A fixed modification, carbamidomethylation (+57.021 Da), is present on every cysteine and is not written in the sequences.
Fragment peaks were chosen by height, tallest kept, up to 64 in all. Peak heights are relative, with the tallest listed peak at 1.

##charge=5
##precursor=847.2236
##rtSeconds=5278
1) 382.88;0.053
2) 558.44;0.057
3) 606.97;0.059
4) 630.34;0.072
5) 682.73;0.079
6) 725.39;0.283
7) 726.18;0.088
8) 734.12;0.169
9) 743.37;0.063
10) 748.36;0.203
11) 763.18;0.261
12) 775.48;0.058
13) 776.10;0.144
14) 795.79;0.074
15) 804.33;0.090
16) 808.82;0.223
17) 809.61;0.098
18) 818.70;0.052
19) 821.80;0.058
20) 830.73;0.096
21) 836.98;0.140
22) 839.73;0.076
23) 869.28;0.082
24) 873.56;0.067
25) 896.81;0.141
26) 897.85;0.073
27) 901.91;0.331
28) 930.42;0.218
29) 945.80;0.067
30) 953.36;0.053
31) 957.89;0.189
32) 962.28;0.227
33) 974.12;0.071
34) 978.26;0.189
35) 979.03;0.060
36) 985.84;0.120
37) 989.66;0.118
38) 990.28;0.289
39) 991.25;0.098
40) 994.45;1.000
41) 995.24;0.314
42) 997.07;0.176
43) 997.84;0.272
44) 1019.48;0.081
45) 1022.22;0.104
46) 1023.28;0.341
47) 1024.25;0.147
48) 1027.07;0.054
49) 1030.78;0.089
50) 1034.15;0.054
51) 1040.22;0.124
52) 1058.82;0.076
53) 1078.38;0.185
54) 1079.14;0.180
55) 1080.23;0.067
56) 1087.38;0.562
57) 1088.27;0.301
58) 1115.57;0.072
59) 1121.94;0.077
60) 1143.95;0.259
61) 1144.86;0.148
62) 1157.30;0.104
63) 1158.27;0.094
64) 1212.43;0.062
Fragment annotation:
- y6^2, 382.88
- y14^2, 839.73
- y17^2, 994.45
- y18^2, 1023.28
- y20^2, 1087.38
- y21^2, 1143.95
- y22^2, 1212.43
- y22^3, 808.82
- y27^3, 997.07
- y28^3, 1040.22
- b5, 630.34
- b6, 743.37
- b9, 1115.57
- b9^2, 558.44
- b16^2, 974.12
- b17^2, 1030.78
- b27^3, 989.66
- b6-H2O or y20^3, 725.39
Rank 1: CVEQIIEKDEGPFYTHLGAGPNVAAIREIMEERFGQK 99%
Mods: only the fixed ones
Bond coverage: 12 of 36
Protein match: Methylcytosine dioxygenase TET2 (TET2, Q6N021)
Position in protein: 1135-1171
Taxon: Homo sapiens
Neutral mass: 4231.082 Da
Order not shown by the fragments: C1-I5, E7-D9, G11-T15, G18-A19, P21-V23, A24-R27, E28-E31, E32-K37

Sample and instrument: The peptides result from digestion with trypsin. Instrument: LTQ Orbitrap Elite (fragmentation by CID). The fragment scans are low resolution (about ±0.5 m/z).